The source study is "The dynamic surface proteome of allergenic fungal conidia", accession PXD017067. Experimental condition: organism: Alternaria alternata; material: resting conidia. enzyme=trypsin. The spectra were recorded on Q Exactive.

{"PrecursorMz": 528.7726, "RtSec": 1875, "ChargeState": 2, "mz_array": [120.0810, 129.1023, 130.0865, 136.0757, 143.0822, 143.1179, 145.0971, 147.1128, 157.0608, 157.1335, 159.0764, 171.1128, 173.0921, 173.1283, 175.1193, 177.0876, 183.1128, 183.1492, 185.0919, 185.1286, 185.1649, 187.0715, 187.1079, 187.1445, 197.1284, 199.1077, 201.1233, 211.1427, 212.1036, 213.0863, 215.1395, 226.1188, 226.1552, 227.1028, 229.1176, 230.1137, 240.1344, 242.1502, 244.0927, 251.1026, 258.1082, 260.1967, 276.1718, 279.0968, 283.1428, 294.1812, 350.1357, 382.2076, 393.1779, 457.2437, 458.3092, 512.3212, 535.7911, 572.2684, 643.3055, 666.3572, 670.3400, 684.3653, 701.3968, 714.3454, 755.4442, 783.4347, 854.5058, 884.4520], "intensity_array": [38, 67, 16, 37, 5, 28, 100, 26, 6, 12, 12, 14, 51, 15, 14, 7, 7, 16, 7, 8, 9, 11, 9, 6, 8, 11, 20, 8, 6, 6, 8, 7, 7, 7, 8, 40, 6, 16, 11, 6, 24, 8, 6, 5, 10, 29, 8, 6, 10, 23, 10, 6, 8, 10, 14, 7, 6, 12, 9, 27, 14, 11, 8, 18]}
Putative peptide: TAGLAADYFK
Confidence: near certain
Other possibilities: none close
Modifications: none | Intensity explained: 67% | Bonds covered: 8 of 9 | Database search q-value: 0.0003 | Measured neutral mass: 1055.531 Da
Annotation:
a2: 145.0971
y1-H2O: 129.1023
b2: 173.0921
b3: 230.1137
F immonium: 120.0810
Y immonium: 136.0757
y2: 294.1812
internal-GL-CO: 143.1179
y6: 714.3454
y1: 147.1128
internal-AAD: 258.1082
y3: 457.2437
y8: 884.4520
y1-NH3: 130.0865
internal-AGL: 242.1502
internal-GL: 171.1128
y5: 643.3055
internal-AD-CO: 159.0764
internal-LA-CO: 157.1335
internal-AD: 187.0715
y4: 572.2684
internal-ADY: 350.1357
internal-LA: 185.1286
internal-DY-CO: 251.1026
y2-H2O: 276.1718
b3-H2O: 212.1036
internal-AA: 143.0822
internal-DY: 279.0968